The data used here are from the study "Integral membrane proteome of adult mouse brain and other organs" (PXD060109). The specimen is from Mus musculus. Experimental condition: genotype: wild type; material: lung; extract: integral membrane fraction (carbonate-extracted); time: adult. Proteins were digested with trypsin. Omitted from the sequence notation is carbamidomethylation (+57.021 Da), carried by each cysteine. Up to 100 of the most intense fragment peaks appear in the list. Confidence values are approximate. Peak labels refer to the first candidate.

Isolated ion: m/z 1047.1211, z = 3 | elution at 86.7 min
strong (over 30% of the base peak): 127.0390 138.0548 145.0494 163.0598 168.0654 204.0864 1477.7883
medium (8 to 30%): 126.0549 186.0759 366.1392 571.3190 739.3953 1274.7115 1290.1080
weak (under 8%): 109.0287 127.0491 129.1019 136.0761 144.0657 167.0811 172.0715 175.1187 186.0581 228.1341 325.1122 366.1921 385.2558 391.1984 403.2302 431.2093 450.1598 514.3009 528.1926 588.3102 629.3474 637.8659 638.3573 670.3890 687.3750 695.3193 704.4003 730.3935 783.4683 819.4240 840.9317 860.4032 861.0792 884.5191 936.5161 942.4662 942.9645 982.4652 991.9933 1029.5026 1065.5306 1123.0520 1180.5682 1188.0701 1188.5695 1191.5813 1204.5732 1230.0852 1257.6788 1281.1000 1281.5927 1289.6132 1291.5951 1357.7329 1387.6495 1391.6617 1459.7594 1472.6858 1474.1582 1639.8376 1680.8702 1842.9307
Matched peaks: y1+ = 175.12, y3+ = 385.26, y4+ = 514.30, y5+ = 571.32, y6+ = 670.39, y7+ = 783.47, y8+ = 884.52, b2+ = 228.13, b3+ = 391.20, b6+ = 704.40, b6-NH3+ = 687.38, ox HexNAc fragment = 138.05, ox HexNAc fragment = 144.07, ox HexNAc-2H2O = 168.07, ox HexNAc-H2O = 186.08, ox HexNAc = 204.09, ox HexHexNAc = 366.14, ox Hex2HexNAc = 528.19, Y1++ = 739.40, Y2++ = 840.93, Y0+ = 1274.71, Y1+ = 1477.79, Y2+ = 1680.87, Y3+ = 1842.93, imm Y = 136.08
Peptide call: LN[Glycan:HexNAc2Hex9]YTLVGEPLR 90%
Chemical formula: C128H211N17O72
Calculated mass: 3138.3372 Da
Intensity explained: 54%
Backbone bonds with an ion: 8 of 10